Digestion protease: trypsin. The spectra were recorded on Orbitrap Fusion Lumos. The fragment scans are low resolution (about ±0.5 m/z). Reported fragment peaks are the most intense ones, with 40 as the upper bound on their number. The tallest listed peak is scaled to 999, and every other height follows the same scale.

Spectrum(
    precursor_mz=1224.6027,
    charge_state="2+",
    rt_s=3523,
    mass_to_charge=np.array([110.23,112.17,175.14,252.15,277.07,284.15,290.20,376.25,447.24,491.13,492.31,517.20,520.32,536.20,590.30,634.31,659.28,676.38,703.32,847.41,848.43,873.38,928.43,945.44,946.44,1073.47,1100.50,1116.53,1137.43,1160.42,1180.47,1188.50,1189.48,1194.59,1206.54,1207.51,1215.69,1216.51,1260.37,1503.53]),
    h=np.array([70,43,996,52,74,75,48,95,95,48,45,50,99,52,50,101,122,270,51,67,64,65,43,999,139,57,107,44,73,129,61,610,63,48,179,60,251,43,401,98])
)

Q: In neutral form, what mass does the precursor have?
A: The expression (m/z − 1.00728) × 2 evaluates to 2447.191 Da.

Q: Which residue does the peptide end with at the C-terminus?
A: Arginine, R.

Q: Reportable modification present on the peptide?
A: Yes; carbamidomethylation on C12.

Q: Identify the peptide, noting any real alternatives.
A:
  VAIVHRPGDKDC(cam)PGGWWGAVDR	very high

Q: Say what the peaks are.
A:
y1: 175.14
b3: 284.15
y2: 290.20
y5: 517.20
b5: 520.32
b6-NH3: 659.28
b6: 676.38
y6: 703.32
b16++: 873.38
b9: 945.44
y8: 946.44
b10: 1073.47
y10: 1100.50
b21++: 1137.43
b11: 1188.50
b11 iso1: 1189.48
prec-H2O++: 1215.69
y11: 1260.37
y13: 1503.53

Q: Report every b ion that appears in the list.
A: b3, b5, b6, b9, b10, b11, b16 and b21.

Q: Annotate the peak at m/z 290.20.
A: The ion observed at m/z 290.20 is y2. It represents the last 2 residues (DR), charge 1+.